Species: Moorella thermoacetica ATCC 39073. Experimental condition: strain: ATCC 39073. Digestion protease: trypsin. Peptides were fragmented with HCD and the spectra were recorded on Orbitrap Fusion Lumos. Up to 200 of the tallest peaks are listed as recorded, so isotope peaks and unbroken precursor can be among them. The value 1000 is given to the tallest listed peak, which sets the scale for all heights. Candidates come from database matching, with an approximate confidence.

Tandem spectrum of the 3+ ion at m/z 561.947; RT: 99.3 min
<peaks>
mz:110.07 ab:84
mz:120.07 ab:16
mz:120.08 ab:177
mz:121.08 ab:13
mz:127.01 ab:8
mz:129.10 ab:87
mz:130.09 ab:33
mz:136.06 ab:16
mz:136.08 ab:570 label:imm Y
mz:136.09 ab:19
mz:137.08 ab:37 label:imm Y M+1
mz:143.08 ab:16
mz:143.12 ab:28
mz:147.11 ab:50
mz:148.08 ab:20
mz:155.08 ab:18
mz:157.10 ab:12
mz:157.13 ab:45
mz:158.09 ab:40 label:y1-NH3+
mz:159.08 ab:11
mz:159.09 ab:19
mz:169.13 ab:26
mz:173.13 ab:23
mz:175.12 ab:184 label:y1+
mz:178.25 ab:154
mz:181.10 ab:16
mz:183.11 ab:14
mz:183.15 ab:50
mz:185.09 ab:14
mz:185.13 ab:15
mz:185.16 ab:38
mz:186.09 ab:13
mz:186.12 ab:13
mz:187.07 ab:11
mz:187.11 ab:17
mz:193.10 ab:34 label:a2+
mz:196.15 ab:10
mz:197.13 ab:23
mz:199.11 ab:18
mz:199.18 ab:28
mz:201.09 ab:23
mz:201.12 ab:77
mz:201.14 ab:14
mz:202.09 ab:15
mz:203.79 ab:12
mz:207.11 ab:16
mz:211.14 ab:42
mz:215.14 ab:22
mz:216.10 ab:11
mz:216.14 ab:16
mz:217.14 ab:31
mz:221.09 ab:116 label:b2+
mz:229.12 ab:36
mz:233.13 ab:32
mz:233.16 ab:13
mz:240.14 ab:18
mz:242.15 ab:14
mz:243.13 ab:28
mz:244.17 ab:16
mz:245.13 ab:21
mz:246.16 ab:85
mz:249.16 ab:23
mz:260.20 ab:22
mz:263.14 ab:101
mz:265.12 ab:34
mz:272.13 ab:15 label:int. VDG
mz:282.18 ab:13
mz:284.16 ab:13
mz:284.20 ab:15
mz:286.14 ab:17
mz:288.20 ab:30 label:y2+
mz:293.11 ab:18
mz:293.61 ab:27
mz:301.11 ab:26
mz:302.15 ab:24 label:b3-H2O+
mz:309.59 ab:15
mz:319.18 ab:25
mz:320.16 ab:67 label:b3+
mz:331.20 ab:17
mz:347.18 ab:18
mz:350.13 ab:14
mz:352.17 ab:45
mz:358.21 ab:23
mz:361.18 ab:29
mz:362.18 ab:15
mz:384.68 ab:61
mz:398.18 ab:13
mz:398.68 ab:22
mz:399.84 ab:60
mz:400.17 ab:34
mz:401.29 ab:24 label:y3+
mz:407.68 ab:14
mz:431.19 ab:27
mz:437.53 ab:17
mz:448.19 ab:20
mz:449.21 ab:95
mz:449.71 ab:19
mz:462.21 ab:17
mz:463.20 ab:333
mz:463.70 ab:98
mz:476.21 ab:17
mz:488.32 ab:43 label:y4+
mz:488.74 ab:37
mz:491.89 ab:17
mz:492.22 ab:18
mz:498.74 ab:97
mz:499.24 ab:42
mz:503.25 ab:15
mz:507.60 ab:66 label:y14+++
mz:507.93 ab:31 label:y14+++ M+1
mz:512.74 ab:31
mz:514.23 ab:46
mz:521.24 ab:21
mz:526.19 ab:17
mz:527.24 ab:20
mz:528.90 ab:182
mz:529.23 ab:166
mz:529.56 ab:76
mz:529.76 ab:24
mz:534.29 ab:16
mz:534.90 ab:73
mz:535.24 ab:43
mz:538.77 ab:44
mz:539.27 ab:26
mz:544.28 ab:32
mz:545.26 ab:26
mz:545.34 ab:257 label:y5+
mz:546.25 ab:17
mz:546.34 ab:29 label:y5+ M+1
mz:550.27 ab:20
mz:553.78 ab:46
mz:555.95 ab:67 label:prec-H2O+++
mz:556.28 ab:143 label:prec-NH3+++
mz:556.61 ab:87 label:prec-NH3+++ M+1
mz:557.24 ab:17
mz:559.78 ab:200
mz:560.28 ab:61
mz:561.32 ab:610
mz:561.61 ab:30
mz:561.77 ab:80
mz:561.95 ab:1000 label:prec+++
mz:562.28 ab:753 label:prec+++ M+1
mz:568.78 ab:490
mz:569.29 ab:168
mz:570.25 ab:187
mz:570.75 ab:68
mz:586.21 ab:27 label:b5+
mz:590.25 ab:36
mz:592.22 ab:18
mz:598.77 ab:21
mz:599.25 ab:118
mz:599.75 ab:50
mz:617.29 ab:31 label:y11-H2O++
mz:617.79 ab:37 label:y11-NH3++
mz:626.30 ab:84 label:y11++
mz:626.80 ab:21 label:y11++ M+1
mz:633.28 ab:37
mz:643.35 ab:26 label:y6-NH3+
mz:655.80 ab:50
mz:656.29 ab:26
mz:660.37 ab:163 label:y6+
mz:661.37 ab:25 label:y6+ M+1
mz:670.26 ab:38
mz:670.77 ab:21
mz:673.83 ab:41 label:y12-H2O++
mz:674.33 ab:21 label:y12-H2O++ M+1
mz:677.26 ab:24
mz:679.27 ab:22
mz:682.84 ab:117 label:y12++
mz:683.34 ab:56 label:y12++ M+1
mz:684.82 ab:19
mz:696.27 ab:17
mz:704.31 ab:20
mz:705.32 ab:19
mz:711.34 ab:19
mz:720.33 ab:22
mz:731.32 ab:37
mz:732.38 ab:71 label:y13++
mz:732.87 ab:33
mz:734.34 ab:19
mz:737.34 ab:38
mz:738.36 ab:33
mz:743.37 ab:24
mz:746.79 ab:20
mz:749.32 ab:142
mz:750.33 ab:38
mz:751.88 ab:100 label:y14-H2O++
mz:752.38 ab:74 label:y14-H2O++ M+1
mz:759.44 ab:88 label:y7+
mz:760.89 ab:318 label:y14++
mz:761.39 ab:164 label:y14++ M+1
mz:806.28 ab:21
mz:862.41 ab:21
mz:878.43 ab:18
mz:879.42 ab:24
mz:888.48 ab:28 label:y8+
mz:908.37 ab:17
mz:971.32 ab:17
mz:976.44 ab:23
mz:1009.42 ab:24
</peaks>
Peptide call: YGVIDPLEVDGSLIR, carrying a calcium ion in place of two protons (+37.947 Da) at an undetermined site
Confidence: 90%